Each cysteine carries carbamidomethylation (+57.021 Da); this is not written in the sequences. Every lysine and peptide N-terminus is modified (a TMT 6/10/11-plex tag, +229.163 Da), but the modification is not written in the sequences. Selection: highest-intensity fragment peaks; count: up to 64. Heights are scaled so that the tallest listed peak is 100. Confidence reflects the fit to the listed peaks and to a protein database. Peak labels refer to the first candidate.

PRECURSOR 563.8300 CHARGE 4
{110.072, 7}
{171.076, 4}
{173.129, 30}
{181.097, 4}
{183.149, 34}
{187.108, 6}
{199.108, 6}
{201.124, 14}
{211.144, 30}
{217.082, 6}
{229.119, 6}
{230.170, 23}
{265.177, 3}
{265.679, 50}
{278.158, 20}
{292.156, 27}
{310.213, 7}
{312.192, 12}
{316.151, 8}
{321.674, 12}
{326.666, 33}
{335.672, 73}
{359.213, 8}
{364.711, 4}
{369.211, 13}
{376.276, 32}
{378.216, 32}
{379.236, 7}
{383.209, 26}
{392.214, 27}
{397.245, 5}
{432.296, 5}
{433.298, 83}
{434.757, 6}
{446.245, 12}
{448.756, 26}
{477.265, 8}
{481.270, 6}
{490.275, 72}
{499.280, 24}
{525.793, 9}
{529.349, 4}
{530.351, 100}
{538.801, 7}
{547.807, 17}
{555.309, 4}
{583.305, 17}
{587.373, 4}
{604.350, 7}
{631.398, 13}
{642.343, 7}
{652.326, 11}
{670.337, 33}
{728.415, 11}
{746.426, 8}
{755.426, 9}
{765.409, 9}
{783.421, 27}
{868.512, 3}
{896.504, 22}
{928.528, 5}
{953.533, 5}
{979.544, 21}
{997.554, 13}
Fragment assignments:
H immonium	110.07
int SI-CO	173.13
int TP-H2O	181.10
int PL-CO	183.15
int VS	187.11
int TP	199.11
int SI	201.12
int PL	211.14
int DT	217.08
int LD	229.12
tag ion	230.17
y3²⁺	265.68
b3²⁺	292.16
int PLV	310.21
int LTP	312.19
int SLD	316.15
b4-H2O²⁺	326.67
b4²⁺	335.67
b1	359.21
y5-H2O²⁺	364.71
y1	376.28
b5-H2O²⁺	383.21
b5²⁺	392.21
int PLVS	397.25
y2	433.30
b2	446.25
b6²⁺	448.76
b7-H2O²⁺	490.28
b7²⁺	499.28
y3	530.35
b8-H2O²⁺	538.80
b8²⁺	547.81
a3	555.31
b3	583.31
b9²⁺	604.35
y4	631.40
a4	642.34
b4-H2O	652.33
b4	670.34
y5-H2O	728.42
y5	746.43
a5	755.43
b5-H2O	765.41
b5	783.42
a6	868.51
b6	896.50
y7-H2O	928.53
b7-H2O	979.54
b7	997.55
Peptide: ESHSILTPLVSLDTPGK
Certainty: 99%
Matched intensity: 88% | Species: Mus musculus | Precursor neutral mass: 2251.291 Da

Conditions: The specimen is from Mus musculus. The sample: material: skeletal muscle. Digestion protease: trypsin. Data were collected on Q Exactive HF.